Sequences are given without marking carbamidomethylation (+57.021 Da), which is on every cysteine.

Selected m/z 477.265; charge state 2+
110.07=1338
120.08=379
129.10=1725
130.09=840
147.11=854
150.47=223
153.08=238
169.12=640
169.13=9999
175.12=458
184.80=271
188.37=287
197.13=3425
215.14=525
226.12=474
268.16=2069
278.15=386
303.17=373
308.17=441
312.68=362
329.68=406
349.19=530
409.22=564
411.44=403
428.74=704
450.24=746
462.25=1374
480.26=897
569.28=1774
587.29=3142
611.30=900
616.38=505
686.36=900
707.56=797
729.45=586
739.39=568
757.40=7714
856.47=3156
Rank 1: PVAVHTAMK
Reliability: very strong, 99%
Lower-ranked matches: none close
Modified residues: none | Chemical formula: C42H72N12O11S | Share of listed intensity explained: 82% | Cleavages seen: 8 of 8 | From protein: Porphobilinogen deaminase (HMBS, P08397) | Species: Homo sapiens
Fragment ions: {"imm(H)": 110.07, "y1-H2O+": 129.10, "y1-NH3+": 130.09, "y1+": 147.11, "a2+": 169.13, "b2+": 197.13, "b3+": 268.16, "y2+": 278.15, "b6++": 303.17, "internal AVH": 308.17, "b7-H2O++": 329.68, "y3+": 349.19, "internal AVHT": 409.22, "y8++": 428.74, "y4+": 450.24, "y5-H2O+": 569.28, "y5+": 587.29, "y6+": 686.36, "y7-H2O+": 739.39, "y7+": 757.40, "y8+": 856.47}

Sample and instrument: The sample derives from Homo sapiens. Fragmentation mode: HCD.